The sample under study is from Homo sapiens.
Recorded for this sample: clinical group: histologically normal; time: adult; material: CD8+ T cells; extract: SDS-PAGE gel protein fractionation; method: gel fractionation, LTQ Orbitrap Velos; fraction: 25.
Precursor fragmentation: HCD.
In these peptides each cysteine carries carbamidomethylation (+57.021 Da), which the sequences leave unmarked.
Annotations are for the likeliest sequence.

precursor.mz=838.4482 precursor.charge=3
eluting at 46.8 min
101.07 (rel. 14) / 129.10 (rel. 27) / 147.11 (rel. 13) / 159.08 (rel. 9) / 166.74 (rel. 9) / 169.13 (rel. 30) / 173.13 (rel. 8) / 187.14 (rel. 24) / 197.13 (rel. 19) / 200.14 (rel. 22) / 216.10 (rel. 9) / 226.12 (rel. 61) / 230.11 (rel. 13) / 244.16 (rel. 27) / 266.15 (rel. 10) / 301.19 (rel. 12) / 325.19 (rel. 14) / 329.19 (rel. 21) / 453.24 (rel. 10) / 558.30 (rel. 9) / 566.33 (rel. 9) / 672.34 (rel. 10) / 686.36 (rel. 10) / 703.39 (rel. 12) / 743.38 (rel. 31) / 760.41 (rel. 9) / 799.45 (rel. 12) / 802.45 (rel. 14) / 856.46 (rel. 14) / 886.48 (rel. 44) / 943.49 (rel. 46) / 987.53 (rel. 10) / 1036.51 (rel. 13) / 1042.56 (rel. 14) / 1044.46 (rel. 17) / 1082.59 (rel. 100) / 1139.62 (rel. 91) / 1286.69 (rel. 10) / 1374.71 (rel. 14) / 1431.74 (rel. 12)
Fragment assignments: y3 (329.19), y5 (558.30), y6 (672.34), y7 (743.38), y8 (856.46), y9 (943.49), y10 (1042.56), y11 (1139.62), b2 (226.12), b3 (325.19), b4 (453.24), b5 (566.33), b6 (703.39), b7 (802.45), b12 (1374.71), b6-NH3 (686.36), int PV-CO (169.13), int PV (197.13), int QS (216.10), int QT (230.11), Imm-Q (101.07)
Peptide: PQVQLHVQSQTQPVSLANTQPRG
Confidence in the match: near certain
Formula: C107H177N35O35
Explained intensity: 55%
Cleavages seen: 14 of 22
Taxon: Homo sapiens